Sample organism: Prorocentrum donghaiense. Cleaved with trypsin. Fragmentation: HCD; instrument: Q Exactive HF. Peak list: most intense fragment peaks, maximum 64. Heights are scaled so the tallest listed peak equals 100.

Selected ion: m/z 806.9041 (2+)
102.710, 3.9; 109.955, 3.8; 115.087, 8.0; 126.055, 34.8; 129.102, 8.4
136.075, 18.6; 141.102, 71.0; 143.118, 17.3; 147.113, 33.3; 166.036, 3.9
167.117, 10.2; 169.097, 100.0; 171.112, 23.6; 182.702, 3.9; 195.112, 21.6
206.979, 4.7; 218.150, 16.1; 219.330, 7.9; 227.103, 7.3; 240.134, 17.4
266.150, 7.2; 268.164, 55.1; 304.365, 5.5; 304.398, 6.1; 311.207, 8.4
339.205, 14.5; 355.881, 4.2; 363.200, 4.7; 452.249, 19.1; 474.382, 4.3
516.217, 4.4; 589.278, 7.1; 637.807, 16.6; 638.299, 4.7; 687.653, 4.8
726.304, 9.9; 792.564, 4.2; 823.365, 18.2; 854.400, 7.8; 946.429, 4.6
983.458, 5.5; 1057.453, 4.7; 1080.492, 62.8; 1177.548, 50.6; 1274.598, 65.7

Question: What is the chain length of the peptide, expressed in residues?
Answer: 15 residues in total.

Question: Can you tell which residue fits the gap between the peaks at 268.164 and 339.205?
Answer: The observed gap, 71.041, agrees with the residue mass of alanine (A), 71.037.

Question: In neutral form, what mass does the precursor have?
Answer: That works out to 1611.794 Da: (m/z − 1.00728) × 2.

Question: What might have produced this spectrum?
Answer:
1) VAPAPPPETWDAYAK (0.99)

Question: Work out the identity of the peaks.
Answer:
ion	m/z
y1	147.113
y2	218.150
y4	452.249
y7	854.400
y8	983.458
y9	1080.492
y10	1177.548
y10++	589.278
y11	1274.598
y11++	637.807
b2	171.112
b3	268.164
b4	339.205
y1-H2O	129.102
y3-H2O	363.200
a2	143.118
a4	311.207
internal AP-CO	141.102
internal PP-CO	167.117
internal AP	169.097
internal PP	195.112
internal PE	227.103
internal APA	240.134
internal PAP	266.150
internal PPETWD	726.304
imm. Y	136.075

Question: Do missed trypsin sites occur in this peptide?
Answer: It has none.

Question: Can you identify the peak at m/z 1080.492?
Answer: Peak m/z 1080.492 -> y9: the last 9 residues (PETWDAYAK), charge 1+.